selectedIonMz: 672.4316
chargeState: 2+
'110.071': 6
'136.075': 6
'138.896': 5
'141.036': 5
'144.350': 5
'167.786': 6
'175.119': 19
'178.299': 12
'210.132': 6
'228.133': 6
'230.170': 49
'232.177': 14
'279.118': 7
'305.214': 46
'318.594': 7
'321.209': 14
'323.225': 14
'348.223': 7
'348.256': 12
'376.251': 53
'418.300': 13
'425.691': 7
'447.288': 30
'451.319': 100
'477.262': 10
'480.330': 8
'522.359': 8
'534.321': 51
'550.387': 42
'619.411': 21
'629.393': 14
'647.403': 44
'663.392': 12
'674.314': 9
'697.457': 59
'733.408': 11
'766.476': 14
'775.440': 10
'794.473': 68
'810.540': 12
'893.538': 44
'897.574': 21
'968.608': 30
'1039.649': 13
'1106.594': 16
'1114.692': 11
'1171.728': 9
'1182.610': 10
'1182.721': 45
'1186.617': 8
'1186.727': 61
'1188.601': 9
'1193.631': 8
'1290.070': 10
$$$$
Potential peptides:
1. (+304.21)-AASIFVK(+304.21) 99%
Formula: C51[13C]14H108N10[15N]4O15
Precursor mass error: +1.2 ppm
Intensity explained: 58%
Bonds covered: 6 of 6
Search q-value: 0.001
Species: Mus musculus
Measured neutral mass: 1342.849 Da
Residues whose order the peaks leave open: none
Identified fragments:
305.214,whole tag
348.256,a1
376.251,b1
447.288,b2
451.319,y1
534.321,b3
550.387,y2
619.411,a4
629.393,b4-H2O
647.403,b4
697.457,y3
766.476,a5
794.473,b5
810.540,y4
893.538,b6
897.574,y5
968.608,y6

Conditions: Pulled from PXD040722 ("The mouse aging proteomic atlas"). The sample derives from Mus musculus. Cleavage enzyme: trypsin. For these measurements the instrument was Orbitrap Fusion Lumos.